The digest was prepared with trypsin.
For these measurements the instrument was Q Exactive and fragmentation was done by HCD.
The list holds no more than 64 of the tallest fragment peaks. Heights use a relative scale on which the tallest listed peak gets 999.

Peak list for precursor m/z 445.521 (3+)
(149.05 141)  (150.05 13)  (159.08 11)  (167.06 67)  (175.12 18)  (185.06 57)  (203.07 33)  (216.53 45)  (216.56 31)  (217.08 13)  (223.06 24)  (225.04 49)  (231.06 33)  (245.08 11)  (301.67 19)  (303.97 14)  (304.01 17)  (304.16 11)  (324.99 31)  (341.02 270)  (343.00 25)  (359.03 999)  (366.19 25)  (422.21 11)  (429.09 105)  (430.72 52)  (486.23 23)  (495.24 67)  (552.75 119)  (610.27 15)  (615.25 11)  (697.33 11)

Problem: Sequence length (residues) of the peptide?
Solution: The peptide has 11 residues.

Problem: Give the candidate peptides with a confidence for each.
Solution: DDDEEEAARER
Match probability: 0.99

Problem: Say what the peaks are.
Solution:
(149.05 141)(n/a)  (150.05 13)(n/a)  (159.08 11)(n/a)  (167.06 67)(n/a)  (175.12 18)(y1)  (185.06 57)(n/a)  (203.07 33)(a2)  (216.53 45)(n/a)  (216.56 31)(n/a)  (217.08 13)(n/a)  (223.06 24)(n/a)  (225.04 49)(n/a)  (231.06 33)(b2)  (245.08 11)(n/a)  (301.67 19)(y5++)  (303.97 14)(n/a)  (304.01 17)(n/a)  (304.16 11)(y2)  (324.99 31)(n/a)  (341.02 270)(n/a)  (343.00 25)(n/a)  (359.03 999)(n/a)  (366.19 25)(y6++)  (422.21 11)(n/a)  (429.09 105)(n/a)  (430.72 52)(y7++)  (486.23 23)(y8-H2O++)  (495.24 67)(y8++)  (552.75 119)(y9++)  (610.27 15)(y10++)  (615.25 11)(n/a)  (697.33 11)(n/a)